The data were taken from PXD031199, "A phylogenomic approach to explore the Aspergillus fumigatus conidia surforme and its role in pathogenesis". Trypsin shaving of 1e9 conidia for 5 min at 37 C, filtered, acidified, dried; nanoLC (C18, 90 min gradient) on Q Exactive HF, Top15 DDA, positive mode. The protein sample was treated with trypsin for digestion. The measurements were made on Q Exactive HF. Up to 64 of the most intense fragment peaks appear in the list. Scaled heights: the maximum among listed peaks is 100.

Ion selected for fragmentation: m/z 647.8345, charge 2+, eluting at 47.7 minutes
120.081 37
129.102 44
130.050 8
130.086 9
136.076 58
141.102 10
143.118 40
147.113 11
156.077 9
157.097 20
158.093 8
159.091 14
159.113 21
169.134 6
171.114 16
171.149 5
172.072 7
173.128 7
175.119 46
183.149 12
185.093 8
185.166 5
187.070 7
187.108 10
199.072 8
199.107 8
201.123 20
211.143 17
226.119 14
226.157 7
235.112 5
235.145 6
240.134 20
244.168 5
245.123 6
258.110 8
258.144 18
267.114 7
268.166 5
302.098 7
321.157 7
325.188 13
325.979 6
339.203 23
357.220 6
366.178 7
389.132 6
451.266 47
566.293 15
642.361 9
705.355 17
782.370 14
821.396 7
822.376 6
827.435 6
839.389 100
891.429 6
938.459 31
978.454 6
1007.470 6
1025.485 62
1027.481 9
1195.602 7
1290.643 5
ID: VGISVGSEDLYR - secure, 99%
Modified residues: none
Elemental formula: C56H91N15O20
Calculated mass: 1293.6565 Da
Precursor mass error: -1.6 ppm
Precursor neutral mass: 1293.654 Da
Specificity: one end was not made by the enzyme
Fragment annotation: y7+ = 839.389; y9+ = 1025.485; imm(Y) = 136.076; y3+ = 451.266; y1+ = 175.119; a2+ = 129.102; GI-CO internal = 143.118; y8+ = 938.459; b4-H2O+ = 339.203; SV-CO internal = 159.113; b2+ = 157.097; IS internal = 201.123; GIS-H2O internal = 240.134; GIS internal = 258.144; GI internal = 171.114; y4+ = 566.293; y6+ = 782.370; SV internal = 187.108; y1-NH3+ = 158.093; y11+ = 1195.602; y2-NH3+ = 321.157; IS-CO internal = 173.128; GSED internal = 389.132